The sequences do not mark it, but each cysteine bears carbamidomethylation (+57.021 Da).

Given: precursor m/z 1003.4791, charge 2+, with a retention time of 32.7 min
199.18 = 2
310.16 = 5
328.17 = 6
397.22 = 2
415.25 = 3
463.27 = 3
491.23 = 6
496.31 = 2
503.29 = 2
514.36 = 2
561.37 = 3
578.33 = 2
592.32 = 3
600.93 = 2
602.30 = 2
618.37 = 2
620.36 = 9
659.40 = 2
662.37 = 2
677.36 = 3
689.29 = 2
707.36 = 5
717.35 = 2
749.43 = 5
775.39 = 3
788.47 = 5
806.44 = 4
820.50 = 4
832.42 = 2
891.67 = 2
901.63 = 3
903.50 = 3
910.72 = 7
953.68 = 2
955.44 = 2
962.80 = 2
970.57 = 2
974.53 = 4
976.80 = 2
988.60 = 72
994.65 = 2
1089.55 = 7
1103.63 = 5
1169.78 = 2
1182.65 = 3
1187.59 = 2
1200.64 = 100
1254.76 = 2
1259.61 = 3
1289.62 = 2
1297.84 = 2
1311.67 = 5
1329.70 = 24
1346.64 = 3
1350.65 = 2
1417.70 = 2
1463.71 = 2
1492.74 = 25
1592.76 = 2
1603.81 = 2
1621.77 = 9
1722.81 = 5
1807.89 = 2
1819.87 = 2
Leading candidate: VSPTEYEPDPAASTWVTR
P(correct): 0.99
Modified residues: none
Explained intensity: 74%
Bonds covered: 13 of 17
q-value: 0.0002
Neutral mass: 2004.944 Da
Peak annotations:
199.18 = 2 = ?
310.16 = 5 = ?
328.17 = 6 = ?
397.22 = 2 = ?
415.25 = 3 = ?
463.27 = 3 = ?
491.23 = 6 = ?
496.31 = 2 = b5-18
503.29 = 2 = ?
514.36 = 2 = b5
561.37 = 3 = y4
578.33 = 2 = ?
592.32 = 3 = ?
600.93 = 2 = y11^2+
602.30 = 2 = ?
618.37 = 2 = ?
620.36 = 9 = ?
659.40 = 2 = b6-18
662.37 = 2 = y5
677.36 = 3 = b6
689.29 = 2 = ?
707.36 = 5 = ?
717.35 = 2 = ?
749.43 = 5 = y6
775.39 = 3 = ?
788.47 = 5 = b7-18
806.44 = 4 = b7
820.50 = 4 = y7
832.42 = 2 = ?
891.67 = 2 = y8
901.63 = 3 = ?
903.50 = 3 = b8
910.72 = 7 = y16^2+
953.68 = 2 = ?
955.44 = 2 = ?
962.80 = 2 = ?
970.57 = 2 = y9-18
974.53 = 4 = ?
976.80 = 2 = ?
988.60 = 72 = y9
994.65 = 2 = prec-18^2+
1089.55 = 7 = ?
1103.63 = 5 = y10
1169.78 = 2 = ?
1182.65 = 3 = y11-18
1187.59 = 2 = ?
1200.64 = 100 = y11
1254.76 = 2 = ?
1259.61 = 3 = ?
1289.62 = 2 = ?
1297.84 = 2 = ?
1311.67 = 5 = y12-18
1329.70 = 24 = y12
1346.64 = 3 = ?
1350.65 = 2 = ?
1417.70 = 2 = a14
1463.71 = 2 = ?
1492.74 = 25 = y13
1592.76 = 2 = ?
1603.81 = 2 = ?
1621.77 = 9 = y14
1722.81 = 5 = y15
1807.89 = 2 = ?
1819.87 = 2 = y16

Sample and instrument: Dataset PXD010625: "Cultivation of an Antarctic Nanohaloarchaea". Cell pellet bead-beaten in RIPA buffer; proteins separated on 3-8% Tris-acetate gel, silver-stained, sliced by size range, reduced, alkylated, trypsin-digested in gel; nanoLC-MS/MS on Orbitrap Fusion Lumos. Sample conditions: run type: fraction series; organism: Candidatus Nanohaloarchaeum antarcticus with Halorubrum lacusprofundi (enrichment co-culture); material: cells (whole cell protein extract); extract: SDS-PAGE gel slice, in-gel trypsin digest; fraction: gel slice below 52 kDa. Digested with trypsin. Instrument used: Orbitrap Fusion Lumos. Low-resolution MS/MS; allow 0.5 m/z on fragment masses.